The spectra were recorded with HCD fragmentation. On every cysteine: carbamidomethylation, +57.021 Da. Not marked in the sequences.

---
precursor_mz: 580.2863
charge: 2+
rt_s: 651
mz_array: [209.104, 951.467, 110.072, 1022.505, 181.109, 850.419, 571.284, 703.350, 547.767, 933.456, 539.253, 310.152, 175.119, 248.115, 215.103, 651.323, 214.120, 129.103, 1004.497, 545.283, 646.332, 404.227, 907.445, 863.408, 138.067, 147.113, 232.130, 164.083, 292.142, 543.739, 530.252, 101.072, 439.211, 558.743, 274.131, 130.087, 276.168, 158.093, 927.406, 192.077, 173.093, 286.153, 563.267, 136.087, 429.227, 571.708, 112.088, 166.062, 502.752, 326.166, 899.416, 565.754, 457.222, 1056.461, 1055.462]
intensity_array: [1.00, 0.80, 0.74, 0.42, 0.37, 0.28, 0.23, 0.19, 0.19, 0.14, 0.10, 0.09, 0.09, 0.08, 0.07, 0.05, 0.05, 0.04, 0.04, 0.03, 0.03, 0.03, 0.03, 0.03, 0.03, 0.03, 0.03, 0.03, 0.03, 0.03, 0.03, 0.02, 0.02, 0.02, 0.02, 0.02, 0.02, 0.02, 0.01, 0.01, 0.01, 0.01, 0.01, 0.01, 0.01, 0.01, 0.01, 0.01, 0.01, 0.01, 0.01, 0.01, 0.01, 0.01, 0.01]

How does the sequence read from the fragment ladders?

The precursor ion at m/z 580.2863 carries charge 2+, so its neutral mass is 1158.558 Da.

Reading from the C-terminal end, the y series starts at water plus a proton (19.018):
y1 175.119: +156.101 = R
y? 545.283: +370.164 = unidentified residues
y? 646.332: +101.049 = T
y? 703.350: +57.018 = G
y? 850.419: +147.069 = F
y? 951.467: +101.048 = T
y? 1022.505: +71.038 = A
Difference between MH+ and the last y ion: 137.06 = H

Stepping through the b ions from the N-terminus, beginning from a proton (1.007):
b2 209.104: +208.097 = perhaps A + H (order unknown)
b3 310.152: +101.048 = T
b4 457.222: +147.070 = F

Putting the steps together: HATFGT(370.164 Da)R. This is not a full sequence.

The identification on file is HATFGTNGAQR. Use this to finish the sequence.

370.164 = NGAQ (calculated 370.160)
The whole peptide comes to 1158.553 Da, against 1158.558 measured.

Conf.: confident
Fragment annotation:
ion	m/z
imm Q	101.072
imm H	110.072
imm R-NH3	112.088
y1-NH3	158.093
internal AT	173.093
y1	175.119
a2	181.109
b2	209.104
y2-NH3	286.153
b3-H2O	292.142
b3	310.152
a4	429.227
b4-H2O	439.211
b4	457.222
y10-H2O++	502.752
y5	545.283
precursor-H2O++	571.284
y6	646.332
y7	703.350
y8	850.419
y9-H2O	933.456
y9	951.467
y10-H2O	1004.497
y10	1022.505